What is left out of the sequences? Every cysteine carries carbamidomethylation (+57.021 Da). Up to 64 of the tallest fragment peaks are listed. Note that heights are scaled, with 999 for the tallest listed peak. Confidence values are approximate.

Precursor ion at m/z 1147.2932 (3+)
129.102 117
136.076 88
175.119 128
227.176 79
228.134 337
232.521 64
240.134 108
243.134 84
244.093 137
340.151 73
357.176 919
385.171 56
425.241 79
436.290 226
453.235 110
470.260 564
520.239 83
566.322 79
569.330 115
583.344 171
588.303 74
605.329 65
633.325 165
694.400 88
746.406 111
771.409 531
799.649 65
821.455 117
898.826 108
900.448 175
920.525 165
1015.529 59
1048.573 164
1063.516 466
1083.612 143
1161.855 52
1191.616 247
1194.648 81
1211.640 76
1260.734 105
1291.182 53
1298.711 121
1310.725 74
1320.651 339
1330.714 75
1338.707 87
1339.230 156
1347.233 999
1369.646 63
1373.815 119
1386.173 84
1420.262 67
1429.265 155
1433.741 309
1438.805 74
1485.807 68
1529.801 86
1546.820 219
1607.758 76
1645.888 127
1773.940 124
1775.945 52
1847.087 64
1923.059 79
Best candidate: LNEILYPPLKQEQVQVLIEKYEPNNSLAR at M+1 (prob. 90%)
PTMs: none
Formula: C156H252N40O47
Calculated mass: 3437.8559 Da
Bonds covered: 17 of 28
Organism: Homo sapiens
Precursor neutral mass: 3438.858 Da (M+1 peak)
Order not shown by the fragments: L1-N2, P8-E12, Q13-V14, P23-A28
Peak assignments: 136.076 (immonium Y); 175.119 (y1); 227.176 (int(IL)); 228.134 (b2); 243.134 (int(EI)); 244.093 (int(NE)); 340.151 (b3-NH3); 357.176 (b3); 436.290 (int(PPLK)); 453.235 (b4-NH3); 470.260 (b4); 566.322 (b5-NH3); 583.344 (b5); 746.406 (b6); 771.409 (y7); 900.448 (y8); 1063.516 (y9); 1191.616 (y10); 1298.711 (y22²⁺); 1320.651 (y11); 1338.707 (y23-NH3²⁺); 1347.233 (y23²⁺); 1420.262 (y24-NH3²⁺); 1433.741 (y12); 1438.805 (b12); 1529.801 (y13-NH3); 1546.820 (y13); 1645.888 (y14); 1773.940 (y15)

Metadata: The sample is from Homo sapiens. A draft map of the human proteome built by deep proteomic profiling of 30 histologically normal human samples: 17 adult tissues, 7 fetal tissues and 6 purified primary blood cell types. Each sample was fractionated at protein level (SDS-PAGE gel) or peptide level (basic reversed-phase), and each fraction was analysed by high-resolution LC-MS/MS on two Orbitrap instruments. Conditions of this sample: clinical group: histologically normal; time: adult; material: frontal cortex; extract: basic reversed-phase peptide fractionation; method: basic reversed-phase fractionation, LTQ Orbitrap Elite; fraction: 06. The digest was prepared with trypsin. Precursor fragmentation: HCD.